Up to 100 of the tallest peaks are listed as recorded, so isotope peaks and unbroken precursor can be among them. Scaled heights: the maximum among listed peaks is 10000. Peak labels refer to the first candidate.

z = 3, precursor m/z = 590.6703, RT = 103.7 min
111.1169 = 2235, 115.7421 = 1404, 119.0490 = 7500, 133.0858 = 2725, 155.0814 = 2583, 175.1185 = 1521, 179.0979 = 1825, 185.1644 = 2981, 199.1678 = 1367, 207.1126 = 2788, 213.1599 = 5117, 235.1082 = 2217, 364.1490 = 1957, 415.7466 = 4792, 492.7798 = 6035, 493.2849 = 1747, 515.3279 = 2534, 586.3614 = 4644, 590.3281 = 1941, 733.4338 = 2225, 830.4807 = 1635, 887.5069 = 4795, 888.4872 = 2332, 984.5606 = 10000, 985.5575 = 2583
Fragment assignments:
175.1185	y1
515.3279	y4
586.3614	y5
733.4338	y6
830.4807	y7
415.7466	y7++
887.5069	y8
984.5606	y9
492.7798	y9++
213.1599	b2
185.1644	a2
155.0814	int PG
207.1126	int SF-CO
235.1082	int SF
364.1490	int SFE
493.2849	y9++ isotope
985.5575	y9 isotope
ID: IVSFEPLPGPFAVLQR 99%
Error: +0.8 ppm; Cleavages seen: 8 of 15; Neutral mass: 1768.989 Da

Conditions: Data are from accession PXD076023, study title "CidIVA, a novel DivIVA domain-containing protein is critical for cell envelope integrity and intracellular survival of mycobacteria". Sample details: organism: Mycobacterium smegmatis; material: cell lysate immunoprecipitate; treatment: anti-FLAG pull-down; time: 12 h growth. Proteolysis was carried out with trypsin. Spectra were acquired by HCD fragmentation; the instrument was orbitrap.